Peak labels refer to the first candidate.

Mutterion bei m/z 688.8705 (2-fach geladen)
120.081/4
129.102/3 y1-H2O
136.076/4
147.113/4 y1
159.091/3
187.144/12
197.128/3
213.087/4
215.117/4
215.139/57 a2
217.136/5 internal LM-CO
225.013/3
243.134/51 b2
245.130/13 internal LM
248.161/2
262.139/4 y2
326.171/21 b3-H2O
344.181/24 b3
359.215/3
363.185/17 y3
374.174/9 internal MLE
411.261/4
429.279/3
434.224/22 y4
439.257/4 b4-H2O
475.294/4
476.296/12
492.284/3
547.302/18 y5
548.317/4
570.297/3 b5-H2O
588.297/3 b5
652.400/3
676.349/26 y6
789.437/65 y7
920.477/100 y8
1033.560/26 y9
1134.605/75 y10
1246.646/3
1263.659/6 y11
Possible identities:
* LETLMLELATDK (confident)
Mods: none | Chemical formula: C60H105N13O21S | Calculated mass: 1375.7269 Da | Precursor mass error: -0.3 ppm | Measured neutral mass: 1375.726 Da

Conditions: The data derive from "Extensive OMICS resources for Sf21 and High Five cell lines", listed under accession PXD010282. Species in the dataset: Spodoptera frugiperda and Trichoplusia ni. The sample: strain: High Five; material: cells; extract: tryptic peptides, high pH reversed-phase prefractionated; method: MaxQuant Andromeda peak list, HCD FTMS. Peptides were produced with trypsin as the protease. Fragment peaks have been charge-reduced to 1+ wherever their charge could be determined.